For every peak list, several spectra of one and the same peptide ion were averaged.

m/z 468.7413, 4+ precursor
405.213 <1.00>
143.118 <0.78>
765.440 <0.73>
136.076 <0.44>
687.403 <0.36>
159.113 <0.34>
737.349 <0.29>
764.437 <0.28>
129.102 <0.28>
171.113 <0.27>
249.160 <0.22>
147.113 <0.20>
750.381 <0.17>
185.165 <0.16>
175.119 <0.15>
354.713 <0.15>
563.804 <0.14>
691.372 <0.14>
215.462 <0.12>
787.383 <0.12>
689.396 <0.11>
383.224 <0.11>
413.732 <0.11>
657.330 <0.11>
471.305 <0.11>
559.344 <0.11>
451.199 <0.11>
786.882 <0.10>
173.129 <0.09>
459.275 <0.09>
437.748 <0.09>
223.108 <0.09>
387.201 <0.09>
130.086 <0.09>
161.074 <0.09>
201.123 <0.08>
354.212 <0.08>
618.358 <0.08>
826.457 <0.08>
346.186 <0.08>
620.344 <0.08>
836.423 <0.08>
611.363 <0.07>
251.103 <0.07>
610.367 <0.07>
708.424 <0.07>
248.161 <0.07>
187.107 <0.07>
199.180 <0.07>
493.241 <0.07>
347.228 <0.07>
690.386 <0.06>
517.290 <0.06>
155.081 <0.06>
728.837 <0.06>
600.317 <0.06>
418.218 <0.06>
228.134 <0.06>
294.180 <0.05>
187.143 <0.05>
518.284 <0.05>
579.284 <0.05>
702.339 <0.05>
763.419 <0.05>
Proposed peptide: SVIVC(+57.02)NGYKDREYIR 90%
Intensity explained: 18%; Source protein: Biosynthetic arginine decarboxylase (speA, P21170)
Fragment ions:
* 136.076 = immonium Y
* 159.113 = a2
* 175.119 = y1
* 187.107 = b2
* 600.317 = y9^2
* 657.330 = y10^2
* 702.339 = b12-18^2
* 728.837 = y11-17^2
* 737.349 = y11^2
* 786.882 = y12^2
* 787.383 = y12^2 iso1

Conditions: The origin of the sample is Escherichia coli. Which fragmentation method? HCD.